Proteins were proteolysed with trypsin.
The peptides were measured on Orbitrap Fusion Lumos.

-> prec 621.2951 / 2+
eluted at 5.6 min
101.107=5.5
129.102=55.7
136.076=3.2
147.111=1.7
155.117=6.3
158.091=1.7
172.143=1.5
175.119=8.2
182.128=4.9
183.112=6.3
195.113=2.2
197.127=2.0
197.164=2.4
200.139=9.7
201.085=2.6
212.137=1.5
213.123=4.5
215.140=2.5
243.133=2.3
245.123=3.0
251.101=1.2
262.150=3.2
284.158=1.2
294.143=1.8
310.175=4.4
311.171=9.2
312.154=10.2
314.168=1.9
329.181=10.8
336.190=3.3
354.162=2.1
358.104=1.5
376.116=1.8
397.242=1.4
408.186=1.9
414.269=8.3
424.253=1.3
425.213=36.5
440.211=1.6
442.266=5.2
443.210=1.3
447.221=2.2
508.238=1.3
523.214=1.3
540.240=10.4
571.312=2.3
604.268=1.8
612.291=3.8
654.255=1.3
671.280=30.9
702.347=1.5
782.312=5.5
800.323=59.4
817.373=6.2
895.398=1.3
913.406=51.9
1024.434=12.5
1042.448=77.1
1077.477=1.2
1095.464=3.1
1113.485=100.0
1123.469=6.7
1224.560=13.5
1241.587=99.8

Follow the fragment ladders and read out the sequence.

The neutral mass is 1240.576 Da for the 2+ precursor at m/z 621.2951.

y ladder (C-terminus first), start = water + proton (19.018):
y1 175.119: +156.101 = R
y2 262.150: +87.031 = S
y3 425.213: +163.063 = Y
y4 540.240: +115.027 = D
y5 671.280: +131.040 = M
y6 800.323: +129.043 = E
y7 913.406: +113.083 = L/I
y8 1042.448: +129.042 = E
y9 1113.485: +71.037 = A
Between the last y ion and the whole peptide (MH+): 128.10 = K

Here is the b series, read from the N-terminus and starting from a proton (1.007):
b2 200.139: +199.132 = possibly A + K
b3 329.181: +129.042 = E
b4 442.266: +113.085 = L/I
b5 571.312: +129.046 = E
b6 702.347: +131.035 = M
b7 817.373: +115.026 = D
Last b -> MH+ - H2O (whole peptide): 406.20 = a gap, left open

The spectrum matches KAEIEMDYSR, whose calculated mass is 1240.576 Da. The mass differences alone cannot distinguish L from I.

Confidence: confident
Annotation: 101.107 [a1], 136.076 [Imm-Y], 158.091 [y1-NH3], 172.143 [a2], 175.119 [y1], 182.128 [b2-H2O], 183.112 [b2-NH3], 200.139 [b2], 201.085 [internal-AE], 215.140 [internal-EI-CO], 243.133 [internal-EI], 245.123 [y2-NH3], 251.101 [internal-YS], 262.150 [y2], 311.171 [b3-H2O], 312.154 [b3-NH3], 314.168 [internal-AEI], 329.181 [b3], 358.104 [internal-EMD-H2O], 376.116 [internal-EMD], 408.186 [y3-NH3], 414.269 [a4], 424.253 [b4-H2O], 425.213 [y3], 442.266 [b4], 443.210 [internal-AEIE], 523.214 [y4-NH3], 540.240 [y4], 571.312 [b5], 612.291 [parent-H2O++], 654.255 [y5-NH3], 671.280 [y5], 702.347 [b6], 782.312 [y6-H2O], 800.323 [y6], 817.373 [b7], 895.398 [y7-H2O], 913.406 [y7], 1024.434 [y8-H2O], 1042.448 [y8], 1113.485 [y9], 1241.587 [parent]